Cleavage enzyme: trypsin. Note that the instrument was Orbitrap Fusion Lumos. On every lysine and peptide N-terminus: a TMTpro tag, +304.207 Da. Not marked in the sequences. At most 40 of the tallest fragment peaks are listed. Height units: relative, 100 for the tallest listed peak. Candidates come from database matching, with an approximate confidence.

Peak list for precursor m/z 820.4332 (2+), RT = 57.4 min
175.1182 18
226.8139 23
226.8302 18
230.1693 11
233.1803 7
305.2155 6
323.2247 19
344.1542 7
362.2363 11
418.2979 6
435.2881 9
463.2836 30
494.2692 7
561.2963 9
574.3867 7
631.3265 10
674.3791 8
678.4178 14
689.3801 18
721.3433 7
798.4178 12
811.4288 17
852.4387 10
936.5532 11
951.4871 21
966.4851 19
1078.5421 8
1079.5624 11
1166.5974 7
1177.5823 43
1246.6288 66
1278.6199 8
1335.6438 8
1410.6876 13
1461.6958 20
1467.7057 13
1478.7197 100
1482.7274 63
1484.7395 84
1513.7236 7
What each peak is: y(1) 175.1182, cleaved tag 305.2155, y(3)-NH3 344.1542, b(1) 362.2363, a(2) 435.2881, b(2) 463.2836, y(5) 561.2963, y(6) 674.3791, b(4) 689.3801, p-H2O++ 811.4288, b(5) 852.4387, y(8) 951.4871, b(6) 966.4851, b(7) 1079.5624, b(8) 1166.5974, y(10) 1177.5823, y(11) 1278.6199
Candidate: GTPEYNISLGER
Certainty: 99%
Other possibilities: none close
PTMs: only the fixed ones; Intensity explained: 32%; Bond coverage: 8 of 11; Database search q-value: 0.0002; Stretches of unproven order: P3-E4, L9-E11